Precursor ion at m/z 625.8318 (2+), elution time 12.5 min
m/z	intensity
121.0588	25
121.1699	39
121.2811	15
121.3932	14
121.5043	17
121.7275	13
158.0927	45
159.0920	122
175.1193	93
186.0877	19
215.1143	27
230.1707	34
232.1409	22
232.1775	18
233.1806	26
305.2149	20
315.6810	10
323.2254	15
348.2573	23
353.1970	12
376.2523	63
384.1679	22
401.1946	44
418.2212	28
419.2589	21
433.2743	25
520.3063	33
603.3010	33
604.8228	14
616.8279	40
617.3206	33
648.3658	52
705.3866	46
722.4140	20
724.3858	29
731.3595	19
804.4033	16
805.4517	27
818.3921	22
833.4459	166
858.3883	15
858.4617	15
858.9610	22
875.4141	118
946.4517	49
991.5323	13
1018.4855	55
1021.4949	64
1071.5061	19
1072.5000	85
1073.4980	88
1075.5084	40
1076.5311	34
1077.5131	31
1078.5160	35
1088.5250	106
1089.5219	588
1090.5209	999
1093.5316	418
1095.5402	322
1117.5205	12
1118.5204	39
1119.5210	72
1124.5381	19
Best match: [+304.2071]-AGSQGQWGR
Probability: 99%
Intensity explained: 24%; Bonds covered: 8 of 8; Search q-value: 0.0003; Source protein: 7-dehydrocholesterol reductase (Dhcr7, O88455); Protein positions: 19-27; Organism: Mus musculus; Precursor neutral mass: 1249.649 Da
Peaks accounted for:
175.1193	y1
232.1409	y2
418.2212	y3
603.3010	y5
731.3595	y6
818.3921	y7
875.4141	y8
376.2523	b1
433.2743	b2
520.3063	b3
648.3658	b4
705.3866	b5
833.4459	b6
158.0927	y1-NH3
215.1143	y2-NH3
401.1946	y3-NH3
858.3883	y8-NH3
348.2573	a1
805.4517	a6
616.8279	precursor-H2O++
617.3206	precursor-NH3++
159.0920	imm. W
305.2149	whole tag

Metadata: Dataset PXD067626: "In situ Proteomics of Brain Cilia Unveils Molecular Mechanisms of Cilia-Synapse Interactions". Origin (species): Mus musculus. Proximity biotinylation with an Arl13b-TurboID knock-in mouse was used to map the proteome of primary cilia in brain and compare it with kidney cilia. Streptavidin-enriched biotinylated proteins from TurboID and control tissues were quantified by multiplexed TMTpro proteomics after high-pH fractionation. Digestion: trypsin. Fragment ions were generated by HCD.